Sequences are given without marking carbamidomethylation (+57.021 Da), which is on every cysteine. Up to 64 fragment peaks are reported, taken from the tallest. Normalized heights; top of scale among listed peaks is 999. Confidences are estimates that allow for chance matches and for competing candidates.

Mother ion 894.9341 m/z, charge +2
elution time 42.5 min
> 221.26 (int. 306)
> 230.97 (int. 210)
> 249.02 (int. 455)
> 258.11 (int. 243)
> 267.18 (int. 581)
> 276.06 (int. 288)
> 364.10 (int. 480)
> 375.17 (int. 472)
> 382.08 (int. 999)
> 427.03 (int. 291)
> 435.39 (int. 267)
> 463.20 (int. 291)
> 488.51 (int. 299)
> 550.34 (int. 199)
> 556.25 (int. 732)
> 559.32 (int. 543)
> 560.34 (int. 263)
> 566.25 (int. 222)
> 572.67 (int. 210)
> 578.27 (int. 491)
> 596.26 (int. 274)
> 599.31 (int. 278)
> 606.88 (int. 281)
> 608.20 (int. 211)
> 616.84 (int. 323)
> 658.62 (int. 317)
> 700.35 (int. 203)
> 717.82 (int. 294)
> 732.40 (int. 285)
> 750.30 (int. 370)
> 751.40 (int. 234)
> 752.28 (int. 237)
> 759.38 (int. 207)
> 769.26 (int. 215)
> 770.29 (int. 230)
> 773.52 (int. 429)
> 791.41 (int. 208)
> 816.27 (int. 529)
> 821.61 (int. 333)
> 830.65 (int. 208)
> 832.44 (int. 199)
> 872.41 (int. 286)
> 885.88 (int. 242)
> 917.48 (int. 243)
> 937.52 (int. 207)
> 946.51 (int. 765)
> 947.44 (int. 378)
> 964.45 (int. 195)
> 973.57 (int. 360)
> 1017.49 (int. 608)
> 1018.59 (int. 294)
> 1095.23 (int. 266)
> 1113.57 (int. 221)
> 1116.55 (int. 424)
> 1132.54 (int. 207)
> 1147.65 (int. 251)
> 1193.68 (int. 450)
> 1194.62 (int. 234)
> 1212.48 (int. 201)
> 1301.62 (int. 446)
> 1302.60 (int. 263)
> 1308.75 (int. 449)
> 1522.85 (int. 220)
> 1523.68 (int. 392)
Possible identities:
1. EHDVDGYTVDVALVEK (very high, 99%)
PTMs: none
Theoretical neutral mass: 1787.8578 Da
Precursor error: -2.3 ppm
Share of listed intensity explained: 52%
Bonds covered: 13 of 15
Explained peaks:
y2 276.06
y3 375.17
y4 488.51
y5 559.32
y6 658.62
y7 773.52
y8 872.41
y9 973.57
y11 1193.68
y12 1308.75
y14 1522.85
y15++ 830.65
b2 267.18
b3 382.08
b5 596.26
b7 816.27
b8 917.48
b10++ 566.25
b12 1301.62
y2-H2O 258.11
b2-H2O 249.02
b3-H2O 364.10
b4-H2O 463.20
b5-H2O 578.27
b10-H2O 1113.57
b11-H2O 1212.48
p-H2O++ 885.88
y5 iso1 560.34
y11 iso1 1194.62
b12 iso1 1302.60

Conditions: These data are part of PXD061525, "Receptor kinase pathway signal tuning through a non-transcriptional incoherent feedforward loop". Biological source: Arabidopsis thaliana. Recorded for this sample: treatment: CLE45 peptide; material: roots; dose: 20 nM; time: 3 h treatment; extract: anti-GFP immunoprecipitate, gel lane 15-250 kDa. Digestion enzyme: trypsin. Instrument = Orbitrap Fusion. Low-resolution MS/MS; allow 0.5 m/z on fragment masses.